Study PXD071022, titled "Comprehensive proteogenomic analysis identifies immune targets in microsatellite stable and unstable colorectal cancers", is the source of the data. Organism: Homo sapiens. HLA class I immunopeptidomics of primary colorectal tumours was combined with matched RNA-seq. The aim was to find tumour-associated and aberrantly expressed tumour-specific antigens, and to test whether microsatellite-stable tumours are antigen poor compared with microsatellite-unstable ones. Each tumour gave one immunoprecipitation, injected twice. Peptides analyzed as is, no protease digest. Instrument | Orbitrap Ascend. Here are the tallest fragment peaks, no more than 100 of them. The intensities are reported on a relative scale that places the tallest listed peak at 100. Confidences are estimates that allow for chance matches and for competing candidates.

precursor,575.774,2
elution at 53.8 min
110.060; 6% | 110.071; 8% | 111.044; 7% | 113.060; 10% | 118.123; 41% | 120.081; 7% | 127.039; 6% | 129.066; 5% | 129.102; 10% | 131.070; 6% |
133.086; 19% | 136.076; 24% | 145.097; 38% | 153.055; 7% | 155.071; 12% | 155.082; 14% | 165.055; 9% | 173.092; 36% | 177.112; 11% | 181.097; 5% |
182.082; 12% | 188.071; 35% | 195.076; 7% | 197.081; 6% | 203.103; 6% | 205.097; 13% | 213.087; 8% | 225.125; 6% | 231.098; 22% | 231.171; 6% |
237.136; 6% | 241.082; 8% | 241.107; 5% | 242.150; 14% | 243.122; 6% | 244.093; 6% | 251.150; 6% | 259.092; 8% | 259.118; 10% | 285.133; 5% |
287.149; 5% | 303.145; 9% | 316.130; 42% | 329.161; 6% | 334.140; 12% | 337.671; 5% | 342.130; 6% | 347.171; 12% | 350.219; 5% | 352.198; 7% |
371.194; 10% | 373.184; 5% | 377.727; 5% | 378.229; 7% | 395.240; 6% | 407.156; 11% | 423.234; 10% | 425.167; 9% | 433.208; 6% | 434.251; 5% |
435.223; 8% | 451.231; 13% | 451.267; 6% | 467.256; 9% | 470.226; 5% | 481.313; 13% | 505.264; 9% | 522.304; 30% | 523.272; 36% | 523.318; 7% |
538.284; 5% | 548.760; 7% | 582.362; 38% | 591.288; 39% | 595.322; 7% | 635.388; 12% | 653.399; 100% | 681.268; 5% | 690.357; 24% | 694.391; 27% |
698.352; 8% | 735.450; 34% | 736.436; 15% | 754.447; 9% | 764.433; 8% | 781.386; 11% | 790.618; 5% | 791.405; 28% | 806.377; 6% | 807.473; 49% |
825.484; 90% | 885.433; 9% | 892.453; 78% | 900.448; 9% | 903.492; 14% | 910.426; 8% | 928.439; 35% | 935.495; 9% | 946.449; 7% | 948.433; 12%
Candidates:
* EETTVRTEW [99%]
Mods: none
Elemental formula: C49H75N13O19
Monoisotopic mass: 1149.5302 Da
Backbone bonds with an ion: 6 of 8
Protein match: Tenascin-X (TNXB, P22105)
Residues: 761-769
Taxon: Homo sapiens
Annotation:
* 892.45 = y7
* 316.13 = y2-H2O
* 591.29 = y4
* 928.44 = b8-H2O
* 791.41 = y6
* 690.36 = y5
* 231.10 = a2
* 205.10 = y1
* 334.14 = y2
* 259.09 = b2
* 241.08 = b2-H2O
* 698.35 = b6-H2O
* 946.45 = b8
* 342.13 = b3-H2O